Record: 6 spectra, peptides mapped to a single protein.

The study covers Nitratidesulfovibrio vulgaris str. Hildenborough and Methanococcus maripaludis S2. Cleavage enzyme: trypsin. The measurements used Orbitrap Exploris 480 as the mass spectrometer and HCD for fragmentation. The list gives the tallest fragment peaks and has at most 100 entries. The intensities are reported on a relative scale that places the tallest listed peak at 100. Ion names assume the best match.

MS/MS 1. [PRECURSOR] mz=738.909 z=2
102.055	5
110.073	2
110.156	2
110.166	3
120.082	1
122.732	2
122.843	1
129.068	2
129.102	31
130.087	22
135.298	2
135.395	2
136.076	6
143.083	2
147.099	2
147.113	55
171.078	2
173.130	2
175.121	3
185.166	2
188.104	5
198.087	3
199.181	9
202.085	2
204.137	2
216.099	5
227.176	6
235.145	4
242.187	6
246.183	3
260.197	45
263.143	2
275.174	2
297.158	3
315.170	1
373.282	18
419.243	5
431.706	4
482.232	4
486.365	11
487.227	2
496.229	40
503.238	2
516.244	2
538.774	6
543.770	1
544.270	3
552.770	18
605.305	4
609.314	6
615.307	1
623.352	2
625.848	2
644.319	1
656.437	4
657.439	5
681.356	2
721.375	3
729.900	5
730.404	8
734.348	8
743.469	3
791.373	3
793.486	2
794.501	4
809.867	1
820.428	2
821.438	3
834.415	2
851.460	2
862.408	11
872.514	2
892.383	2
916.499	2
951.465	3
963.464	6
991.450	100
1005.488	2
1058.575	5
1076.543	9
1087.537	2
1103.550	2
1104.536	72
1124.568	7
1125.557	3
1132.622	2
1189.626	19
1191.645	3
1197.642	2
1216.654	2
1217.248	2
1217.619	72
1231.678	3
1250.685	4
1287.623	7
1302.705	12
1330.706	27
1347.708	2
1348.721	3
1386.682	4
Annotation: 147.11 -> y1 +K, 260.20 -> y2 +I, 373.28 -> y3 +L, 486.37 -> y4 +I, 743.47 -> y7 +GAE, 872.51 -> y8 +E, 1058.58 -> y10 +GE, 263.14 -> b2 +VY, 419.24 -> b3 +R, 605.31 -> b5 +GE, 734.35 -> b6 +E, 791.37 -> b7 +G, 862.41 -> b8 +A, 431.71 -> b8++, 991.45 -> b9 +E, 496.23 -> b9++, 1104.54 -> b10 +I, 552.77 -> b10++, 1217.62 -> b11 +L, 609.31 -> b11++, 1330.71 -> b12 +I, 129.10 -> y1-H2O, 130.09 -> y1-NH3, 242.19 -> y2-H2O, 1197.64 -> y11-NH3, 487.23 -> b9-H2O++, 543.77 -> b10-H2O++, 235.15 -> a2, 834.42 -> a8, 1076.54 -> a10, 1189.63 -> a11, 1302.71 -> a12, 729.90 -> precursor-H2O++, 129.07 -> int. GA, 199.18 -> int. IL-CO, 227.18 -> int. IL, 102.06 -> imm E, 136.08 -> imm Y, 730.40 -> precursor-H2O++ iso1
Best hit: VYRGEEGAEILIK [99%]

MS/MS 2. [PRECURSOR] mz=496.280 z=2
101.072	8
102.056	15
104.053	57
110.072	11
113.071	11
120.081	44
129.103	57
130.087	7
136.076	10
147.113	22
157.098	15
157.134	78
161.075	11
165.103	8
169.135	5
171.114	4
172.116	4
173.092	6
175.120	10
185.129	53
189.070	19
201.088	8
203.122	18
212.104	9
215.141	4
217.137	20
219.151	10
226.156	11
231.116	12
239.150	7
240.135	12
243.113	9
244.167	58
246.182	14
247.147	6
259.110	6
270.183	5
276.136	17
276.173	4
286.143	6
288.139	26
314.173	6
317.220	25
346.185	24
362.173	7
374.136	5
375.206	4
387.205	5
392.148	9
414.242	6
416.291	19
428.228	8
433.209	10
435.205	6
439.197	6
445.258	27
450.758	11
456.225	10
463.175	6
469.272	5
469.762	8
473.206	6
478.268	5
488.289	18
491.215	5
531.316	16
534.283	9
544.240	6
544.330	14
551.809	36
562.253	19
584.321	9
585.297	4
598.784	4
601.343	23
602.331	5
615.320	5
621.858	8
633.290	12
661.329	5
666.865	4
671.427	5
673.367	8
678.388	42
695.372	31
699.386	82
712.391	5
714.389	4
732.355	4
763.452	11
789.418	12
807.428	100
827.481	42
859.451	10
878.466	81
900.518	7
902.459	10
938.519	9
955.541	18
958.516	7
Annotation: 147.11 -> y1 +K, 246.18 -> y2 +V, 317.22 -> y3 +A, 416.29 -> y4 +V, 531.32 -> y5 +D, 678.39 -> y6 +F, 807.43 -> y7 +E, 878.47 -> y8 +A, 185.13 -> b2 +LA, 314.17 -> b3 +E, 129.10 -> y1-H2O, 130.09 -> y1-NH3, 789.42 -> y7-H2O, 157.13 -> a2, 270.18 -> int. VAV, 286.14 -> int. DVA, 362.17 -> int. FDV, 374.14 -> int. EFD-H2O, 392.15 -> int. EFD, 433.21 -> int. FDVA, 491.22 -> int. EFDV, 102.06 -> imm E, 120.08 -> imm F
Best hit: LAEFDVAVK [99%]
Probable second peptide in the scan: VGMVFQKPNPFPK, 3+, precursor 496.94. Ions: 157.10 -> b2, 244.17 -> y2, 288.14 -> b3, 387.21 -> b4, 488.29 -> y4, 602.33 -> y5, 699.39 -> y6, 827.48 -> y7, 955.54 -> y8

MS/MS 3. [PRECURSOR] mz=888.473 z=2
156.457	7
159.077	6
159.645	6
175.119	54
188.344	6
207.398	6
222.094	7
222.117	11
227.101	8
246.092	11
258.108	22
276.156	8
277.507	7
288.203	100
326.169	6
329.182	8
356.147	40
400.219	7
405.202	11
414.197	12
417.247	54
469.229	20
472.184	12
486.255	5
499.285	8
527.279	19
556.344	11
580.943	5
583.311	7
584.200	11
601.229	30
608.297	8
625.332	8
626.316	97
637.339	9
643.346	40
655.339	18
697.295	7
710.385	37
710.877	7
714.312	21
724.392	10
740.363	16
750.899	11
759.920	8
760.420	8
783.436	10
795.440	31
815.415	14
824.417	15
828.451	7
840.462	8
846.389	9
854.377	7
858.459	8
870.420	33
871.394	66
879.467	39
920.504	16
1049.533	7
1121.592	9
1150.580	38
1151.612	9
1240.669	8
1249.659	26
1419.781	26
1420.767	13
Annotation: 276.16 -> y2 +EK, 405.20 -> y3 +E, 655.34 -> y5 +HL, 783.44 -> y6 +K, 920.50 -> y7 +H, 1049.53 -> y8 +E, 1150.58 -> y9 +T, 1249.66 -> y10 +V, 625.33 -> y10++, 1419.78 -> y12 +GL, 710.39 -> y12++, 759.92 -> y13++ +V, 795.44 -> y14++ +A, 258.11 -> b3 +ADA, 414.20 -> b5 +VG, 527.28 -> b6 +L, 1121.59 -> b11, 750.90 -> b14++ +HLE, 815.42 -> b15++ +E, 637.34 -> y5-H2O, 159.08 -> a2, 499.29 -> a6, 879.47 -> precursor-H2O++, 760.42 -> y13++ iso1
Best hit: ADAVGLVTEHKHLEEK [99%]

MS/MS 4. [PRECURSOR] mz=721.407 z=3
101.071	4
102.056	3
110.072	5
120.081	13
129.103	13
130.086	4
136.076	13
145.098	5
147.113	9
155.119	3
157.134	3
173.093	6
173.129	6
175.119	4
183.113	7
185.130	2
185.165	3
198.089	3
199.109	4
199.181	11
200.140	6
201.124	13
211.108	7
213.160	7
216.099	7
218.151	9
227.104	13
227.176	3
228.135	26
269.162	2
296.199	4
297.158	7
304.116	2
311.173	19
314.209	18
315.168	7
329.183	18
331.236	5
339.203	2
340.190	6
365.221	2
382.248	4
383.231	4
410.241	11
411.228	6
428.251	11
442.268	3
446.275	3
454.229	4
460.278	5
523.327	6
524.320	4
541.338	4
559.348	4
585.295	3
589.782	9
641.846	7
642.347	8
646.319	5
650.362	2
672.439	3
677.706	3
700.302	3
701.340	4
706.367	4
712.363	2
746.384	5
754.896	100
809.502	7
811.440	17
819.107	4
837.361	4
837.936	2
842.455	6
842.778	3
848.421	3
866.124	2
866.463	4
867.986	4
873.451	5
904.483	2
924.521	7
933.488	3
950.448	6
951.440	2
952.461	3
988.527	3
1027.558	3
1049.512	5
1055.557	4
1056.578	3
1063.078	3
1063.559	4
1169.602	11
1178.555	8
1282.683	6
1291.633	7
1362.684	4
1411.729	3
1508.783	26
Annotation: 147.11 -> y1 +K, 218.15 -> y2 +A, 331.24 -> y3 +I, 460.28 -> y4 +E, 559.35 -> y5 +V, 672.44 -> y6 +I, 924.52 -> y8 +DH, 1055.56 -> y9 +M, 1169.60 -> y10 +N, 1282.68 -> y11 +I, 641.85 -> y11++, 1411.73 -> y12 +E, 706.37 -> y12++, 1508.78 -> y13 +P, 754.90 -> y13++, 811.44 -> y14++ +I, 867.99 -> y15++ +L, 228.14 -> b2 +IN, 329.18 -> b3 +T, 428.25 -> b4 +V, 541.34 -> b5 +L, 129.10 -> y1-H2O, 130.09 -> y1-NH3, 201.12 -> y2-NH3, 314.21 -> y3-NH3, 442.27 -> y4-H2O, 746.38 -> y13-NH3++, 211.11 -> b2-NH3, 311.17 -> b3-H2O, 410.24 -> b4-H2O, 411.23 -> b4-NH3, 523.33 -> b5-H2O, 200.14 -> a2, 157.13 -> int. IA-CO, 185.13 -> int. IA, 185.17 -> int. VL-CO, 198.09 -> int. NT-H2O, 199.11 -> int. PE-CO, 199.18 -> int. LI-CO, 213.16 -> int. VL, 216.10 -> int. NT, 227.10 -> int. PE, 227.18 -> int. LI, 297.16 -> int. NTV-H2O, 315.17 -> int. NTV, 340.19 -> int. IPE, 454.23 -> int. PEIN, 700.30 -> int. PEINMD, 102.06 -> imm E, 110.07 -> imm H, 642.35 -> y11++ iso1
Best hit: INTVLIPEINMDHIVEIAK [99%]

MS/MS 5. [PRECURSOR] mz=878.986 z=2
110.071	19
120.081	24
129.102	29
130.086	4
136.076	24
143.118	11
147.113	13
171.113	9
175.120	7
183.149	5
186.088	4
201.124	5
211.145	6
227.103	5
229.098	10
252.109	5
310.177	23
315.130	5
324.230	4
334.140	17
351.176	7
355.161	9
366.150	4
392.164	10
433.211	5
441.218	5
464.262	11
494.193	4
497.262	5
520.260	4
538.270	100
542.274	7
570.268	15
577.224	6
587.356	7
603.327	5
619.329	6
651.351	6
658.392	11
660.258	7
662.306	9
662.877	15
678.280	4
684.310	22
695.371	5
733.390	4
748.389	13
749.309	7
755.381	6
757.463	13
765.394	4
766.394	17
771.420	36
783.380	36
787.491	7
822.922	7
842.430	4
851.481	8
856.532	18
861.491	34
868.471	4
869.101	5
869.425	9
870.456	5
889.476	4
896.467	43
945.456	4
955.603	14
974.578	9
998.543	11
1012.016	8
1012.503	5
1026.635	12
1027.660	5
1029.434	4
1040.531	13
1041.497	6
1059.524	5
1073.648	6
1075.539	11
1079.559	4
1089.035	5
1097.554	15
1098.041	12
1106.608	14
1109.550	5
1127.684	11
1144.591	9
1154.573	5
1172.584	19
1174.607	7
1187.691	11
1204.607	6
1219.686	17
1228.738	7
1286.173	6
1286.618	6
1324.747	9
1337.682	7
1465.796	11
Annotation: 147.11 -> y1 +K, 310.18 -> y2 +Y, 441.22 -> y3 +M, 538.27 -> y4 +P, 651.35 -> y5 +I, 861.49 -> y7 +PL, 974.58 -> y8 +I, 1073.65 -> y9 +V, 1187.69 -> y10 +N, 1324.75 -> y11 +H, 662.88 -> y11++, 334.14 -> b3 +DAF, 433.21 -> b4 +V, 570.27 -> b5 +H, 684.31 -> b6 +N, 783.38 -> b7 +V, 896.47 -> b8 +I, 497.26 -> b9++ +P, 1106.61 -> b10 +L, 1219.69 -> b11 +I, 129.10 -> y1-H2O, 130.09 -> y1-NH3, 520.26 -> y4-H2O, 542.27 -> a5, 755.38 -> a7, 868.47 -> a8, 183.15 -> int. IP-CO, 211.15 -> int. IP, 252.11 -> int. HN, 324.23 -> int. IPL, 351.18 -> int. VHN, 392.16 -> int. PMY, 464.26 -> int. HNVI, 110.07 -> imm H, 120.08 -> imm F, 136.08 -> imm Y
Best hit: DAFVHNVIPLIPMYK [90%]

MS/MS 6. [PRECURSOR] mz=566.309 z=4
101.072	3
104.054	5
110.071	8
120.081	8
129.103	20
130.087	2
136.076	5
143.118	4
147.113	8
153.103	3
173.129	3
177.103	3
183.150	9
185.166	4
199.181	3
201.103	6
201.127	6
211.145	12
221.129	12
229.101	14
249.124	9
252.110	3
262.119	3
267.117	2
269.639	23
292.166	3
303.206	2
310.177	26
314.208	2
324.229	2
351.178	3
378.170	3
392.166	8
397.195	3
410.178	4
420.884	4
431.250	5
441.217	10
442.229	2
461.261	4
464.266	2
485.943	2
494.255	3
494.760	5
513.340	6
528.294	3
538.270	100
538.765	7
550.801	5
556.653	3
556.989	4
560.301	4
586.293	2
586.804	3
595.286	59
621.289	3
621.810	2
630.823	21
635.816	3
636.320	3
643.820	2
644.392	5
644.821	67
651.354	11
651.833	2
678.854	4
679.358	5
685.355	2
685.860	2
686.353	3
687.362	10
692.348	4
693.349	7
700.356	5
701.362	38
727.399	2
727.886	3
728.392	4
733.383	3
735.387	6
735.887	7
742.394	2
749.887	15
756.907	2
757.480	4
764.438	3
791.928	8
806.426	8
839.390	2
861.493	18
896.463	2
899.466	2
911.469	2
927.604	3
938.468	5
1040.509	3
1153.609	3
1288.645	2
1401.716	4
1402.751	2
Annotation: 147.11 -> y1 +K, 310.18 -> y2 +Y, 441.22 -> y3 +M, 538.27 -> y4 +P, 269.64 -> y4++, 651.35 -> y5 +I, 764.44 -> y6 +L, 861.49 -> y7 +P, 431.25 -> y7++, 249.12 -> b2 +TF, 378.17 -> b3 +E, 621.29 -> b5 +KD, 839.39 -> b7 +AF, 938.47 -> b8 +V, 595.29 -> b10++ +HN, 397.20 -> b10+++, 1288.65 -> b11 +V, 644.82 -> b11++, 1401.72 -> b12 +I, 701.36 -> b12++, 749.89 -> b13++ +P, 806.43 -> b14++ +L, 129.10 -> y1-H2O, 130.09 -> y1-NH3, 292.17 -> y2-H2O, 635.82 -> b11-H2O++, 221.13 -> a2, 183.15 -> int. IP-CO, 211.15 -> int. IP, 229.10 -> int. PM, 252.11 -> int. HN, 324.23 -> int. IPL, 351.18 -> int. VHN, 392.17 -> int. PMY, 104.05 -> imm M, 110.07 -> imm H, 120.08 -> imm F, 136.08 -> imm Y, 636.32 -> b11-H2O++ iso1
Best hit: TFEKDAFVHNVIPLIPMYK [99%]

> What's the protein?
FeMo cofactor biosynthesis protein NifB (MMP0658, Q6LZH0, Methanococcus maripaludis).

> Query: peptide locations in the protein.
VYRGEEGAEILIK (167-179), LAEFDVAVK (188-196), INTVLIPEINMDHIVEIAK (197-215), TFEKDAFVHNVIPLIPMYK (216-234), DAFVHNVIPLIPMYK (220-234), ADAVGLVTEHKHLEEK (268-283).

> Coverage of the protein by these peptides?
76/297 residues (26%).